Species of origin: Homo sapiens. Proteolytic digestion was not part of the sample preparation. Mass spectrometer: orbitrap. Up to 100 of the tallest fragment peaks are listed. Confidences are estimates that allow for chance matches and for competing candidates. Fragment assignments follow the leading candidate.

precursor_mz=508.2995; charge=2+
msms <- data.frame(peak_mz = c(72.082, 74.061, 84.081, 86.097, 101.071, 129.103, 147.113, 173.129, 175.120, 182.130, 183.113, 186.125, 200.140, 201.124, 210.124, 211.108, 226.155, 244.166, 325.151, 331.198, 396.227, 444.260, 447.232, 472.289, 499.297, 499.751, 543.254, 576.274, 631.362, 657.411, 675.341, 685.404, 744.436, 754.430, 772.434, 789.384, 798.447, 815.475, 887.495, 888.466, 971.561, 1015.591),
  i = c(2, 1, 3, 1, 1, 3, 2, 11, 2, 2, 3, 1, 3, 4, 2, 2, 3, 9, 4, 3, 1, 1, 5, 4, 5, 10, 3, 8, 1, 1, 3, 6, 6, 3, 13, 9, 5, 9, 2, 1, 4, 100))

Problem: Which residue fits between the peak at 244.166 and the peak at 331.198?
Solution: gap=87.032; residue=serine (S); residue mass=87.032

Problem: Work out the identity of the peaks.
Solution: 147.113 -> y1 +K; 244.166 -> y2 +P; 331.198 -> y3 +S; 815.475 -> y7; 201.124 -> b2 +TV; 444.260 -> b4 +SR; 685.404 -> b6 +IQ; 772.434 -> b7 +S; 129.103 -> y1-H2O; 226.155 -> y2-H2O; 798.447 -> y7-NH3; 183.113 -> b2-H2O; 74.061 -> a1; 173.129 -> a2; 744.436 -> a7; 499.297 -> parent-H2O++; 1015.591 -> parent; 72.082 -> V immonium; 84.081 -> K-NH3 immonium; 86.097 -> L/I immonium; 101.071 -> Q immonium

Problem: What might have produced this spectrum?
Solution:
1. TVSRIQSPK (very strong, 99%)
Looks chimeric with: QVNVEGQSR, charge 2, m/z 508.76; its peaks: 175.120 -> y1; 447.232 -> y4; 576.274 -> y5; 675.341 -> y6; 789.384 -> y7